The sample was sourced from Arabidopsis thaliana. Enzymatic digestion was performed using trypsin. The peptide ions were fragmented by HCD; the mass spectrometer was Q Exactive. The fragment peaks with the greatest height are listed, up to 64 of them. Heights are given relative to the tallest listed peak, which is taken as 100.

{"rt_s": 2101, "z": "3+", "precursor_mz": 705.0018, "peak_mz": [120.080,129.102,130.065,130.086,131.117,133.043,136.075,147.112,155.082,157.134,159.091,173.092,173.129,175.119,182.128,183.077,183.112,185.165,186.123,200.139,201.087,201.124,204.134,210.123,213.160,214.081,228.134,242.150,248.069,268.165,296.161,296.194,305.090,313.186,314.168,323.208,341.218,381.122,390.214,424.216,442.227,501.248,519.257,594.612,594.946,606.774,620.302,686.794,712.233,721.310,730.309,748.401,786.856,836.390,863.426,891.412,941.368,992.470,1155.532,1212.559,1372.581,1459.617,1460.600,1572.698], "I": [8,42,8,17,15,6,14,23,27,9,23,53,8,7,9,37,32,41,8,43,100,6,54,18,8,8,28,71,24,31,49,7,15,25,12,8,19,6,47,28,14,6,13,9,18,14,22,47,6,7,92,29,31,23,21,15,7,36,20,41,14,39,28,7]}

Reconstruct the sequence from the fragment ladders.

The precursor is at m/z 705.0018, its charge is 3+, and its neutral mass is 2111.984 Da.

Stepping through the y ions from the C-terminus, beginning from water plus a proton (19.018):
y1 147.112: +128.094 = K
y2 204.134: +57.022 = G
y3 390.214: +186.080 = W
y4 519.257: +129.043 = E
y5 620.302: +101.045 = T
y6 748.401: +128.099 = K
y7 863.426: +115.025 = D
y8 992.470: +129.044 = E
y9 1155.532: +163.062 = Y
y10 1212.559: +57.027 = G
y11 1372.581: +160.022 = C(+57.02)
y12 1459.617: +87.036 = S
y13 1572.698: +113.081 = L/I
Mass difference, last y ion to MH+: 540.29 = a stretch that the mass alone does not identify

Take a proton (1.007) as the start and read the b series from the N-terminus:
b2 201.087: +200.080 = a gap (could be A + E, in either order)
b3 314.168: +113.081 = L/I
b4 442.227: +128.059 = Q

b 442.227 plus y 1572.698 differs from the neutral mass plus two protons by 99.07 = V

So far the sequence reads (200.080 Da)LQVLSC[+57.0215]GYEDKTEWGK, with masses in place of the unread parts. L = Leu or Ile.

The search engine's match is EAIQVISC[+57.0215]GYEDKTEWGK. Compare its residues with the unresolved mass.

EA accounts for the 200.080 gap (calc. 200.080).
The whole peptide comes to 2111.983 Da, against 2111.984 measured.

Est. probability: 99%
Ions assigned:
- 147.112: y1 +K
- 204.134: y2 +G
- 390.214: y3 +W
- 519.257: y4 +E
- 620.302: y5 +T
- 748.401: y6 +K
- 863.426: y7 +D
- 992.470: y8 +E
- 1155.532: y9 +Y
- 1212.559: y10 +G
- 606.774: y10^2+
- 1372.581: y11 +C[+57.0215]
- 686.794: y11^2+
- 1459.617: y12 +S
- 730.309: y12^2+
- 1572.698: y13 +I
- 786.856: y13^2+
- 836.390: y14^2+ +V
- 201.087: b2 +EA
- 314.168: b3 +I
- 442.227: b4 +Q
- 129.102: y1-H2O
- 130.086: y1-NH3
- 186.123: y2-H2O
- 501.248: y4-H2O
- 721.310: y12-H2O^2+
- 891.412: y15-H2O^2+
- 183.077: b2-H2O
- 296.161: b3-H2O
- 424.216: b4-H2O
- 173.092: a2
- 173.129: IS-CO internal
- 183.112: IS-H2O internal
- 185.165: VI-CO internal
- 200.139: QV-CO internal
- 201.124: IS internal
- 213.160: VI internal
- 228.134: QV internal
- 242.150: IQ internal
- 248.069: SC[+57.0215] internal
- 305.090: SC[+57.0215]G internal
- 313.186: AIQ internal
- 341.218: IQV internal
- 381.122: C[+57.0215]GY internal
- 133.043: C(cam) immonium
- 136.075: Y immonium
- 159.091: W immonium